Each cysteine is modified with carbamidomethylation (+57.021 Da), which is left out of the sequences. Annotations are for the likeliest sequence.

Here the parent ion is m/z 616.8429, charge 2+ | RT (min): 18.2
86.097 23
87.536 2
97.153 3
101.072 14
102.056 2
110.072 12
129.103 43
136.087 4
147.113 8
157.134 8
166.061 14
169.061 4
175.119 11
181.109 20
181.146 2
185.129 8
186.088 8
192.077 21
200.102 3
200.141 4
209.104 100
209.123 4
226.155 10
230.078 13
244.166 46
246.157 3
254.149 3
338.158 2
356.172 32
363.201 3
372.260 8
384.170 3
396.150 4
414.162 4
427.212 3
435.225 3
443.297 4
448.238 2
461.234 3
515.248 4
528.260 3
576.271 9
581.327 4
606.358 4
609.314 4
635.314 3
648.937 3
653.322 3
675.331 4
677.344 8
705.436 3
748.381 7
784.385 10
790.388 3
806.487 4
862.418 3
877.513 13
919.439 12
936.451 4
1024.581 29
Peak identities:
m/z 110.072: immonium H
m/z 129.103: y1-H2O
m/z 147.113: y1
m/z 181.109: a2
m/z 200.141: int(AK)
m/z 209.104: b2
m/z 226.155: y2-H2O
m/z 244.166: y2
m/z 338.158: b3-H2O
m/z 356.172: b3
m/z 363.201: int(YAK)
m/z 372.260: y3
m/z 427.212: b4
m/z 435.225: int(ATVY)
m/z 443.297: y4
m/z 528.260: b5
m/z 581.327: y10++
m/z 606.358: y5
m/z 609.314: b6-H2O
m/z 705.436: y6
m/z 790.388: b7
m/z 806.487: y7
m/z 877.513: y8
m/z 1024.581: y9
ID: AHFATVYAKPK
Assignment confidence: 99%
Monoisotopic mass: 1231.6713 Da | Bond coverage: 10 of 10 | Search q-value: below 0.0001 | Source protein: Xanthine-guanine phosphoribosyltransferase (gpt, A1B0C3) | Residues: 119-129 | Organism: Paracoccus denitrificans | Precursor neutral mass: 1231.671 Da | Order taken from the database: none

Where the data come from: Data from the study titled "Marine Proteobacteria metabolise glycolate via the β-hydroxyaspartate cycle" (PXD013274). The sample material stems from Paracoccus denitrificans PD1222. Experimental condition: strain: PD1222; material: cells; time: mid-exponential phase; extract: SDS lysate, tryptic peptides (SP3). The digesting enzyme was trypsin. Mass spectrometer: Q Exactive.